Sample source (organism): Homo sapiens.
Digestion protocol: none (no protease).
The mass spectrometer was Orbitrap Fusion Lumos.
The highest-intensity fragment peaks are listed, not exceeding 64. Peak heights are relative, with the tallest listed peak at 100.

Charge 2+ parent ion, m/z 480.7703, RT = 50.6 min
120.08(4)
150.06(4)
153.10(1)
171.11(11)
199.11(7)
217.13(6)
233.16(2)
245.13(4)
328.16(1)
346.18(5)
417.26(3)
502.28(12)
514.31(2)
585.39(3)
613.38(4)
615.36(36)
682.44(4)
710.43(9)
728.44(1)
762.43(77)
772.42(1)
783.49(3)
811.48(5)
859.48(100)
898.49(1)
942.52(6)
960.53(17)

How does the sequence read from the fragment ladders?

The precursor appears at m/z 480.7703 with charge 2+; its neutral mass is 959.526 Da.

Start at 19.018 (water plus a proton) and follow the y series from the C-terminus:
y1 150.06: +131.04 = M
y(n) 502.28: +352.22 = a gap (residues unknown)
y(n) 762.43: +260.15 = a gap that could be F + L/I
y(n) 859.48: +97.05 = P
Step from the final y ion to the whole peptide (MH+): 101.05 = T

b series from the N-terminal end, starting value H+ (1.007):
b2 199.11: +198.10 = a gap that could be P + T
b3 346.18: +147.07 = F
b5 615.36: +269.18 = a gap that could be L/I + R
b7 811.48: +196.12 = a gap that could be P + V
Subtract the last b ion from the whole peptide (MH+, less water): 131.04 = M

Between the cleavages of b 346.18 and y 502.28, by the precursor mass: 113.08 = L/I
Between the cleavages of b 615.36 and y 502.28, by the precursor mass: 156.10 = R

Putting the steps together: TPFLR[196.12]M. This is not a full sequence. L stands for leucine or isoleucine, which have the same mass.

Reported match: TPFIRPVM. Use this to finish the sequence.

196.12 Da is PV, whose residues add up to 196.121.
Total: 959.526 Da calculated, 959.526 Da from the precursor.

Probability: 0.99
Fragment annotation: 150.06 y1, 502.28 y4, 762.43 y6, 859.48 y7, 199.11 b2, 346.18 b3, 615.36 b5, 811.48 b7, 328.16 b3-H2O, 171.11 a2, 783.49 a7, 960.53 precursor, 217.13 internal-PF-CO, 245.13 internal-PF, 417.26 internal-FIR, 514.31 internal-PFIR, 710.43 internal-PFIRPV, 120.08 F immonium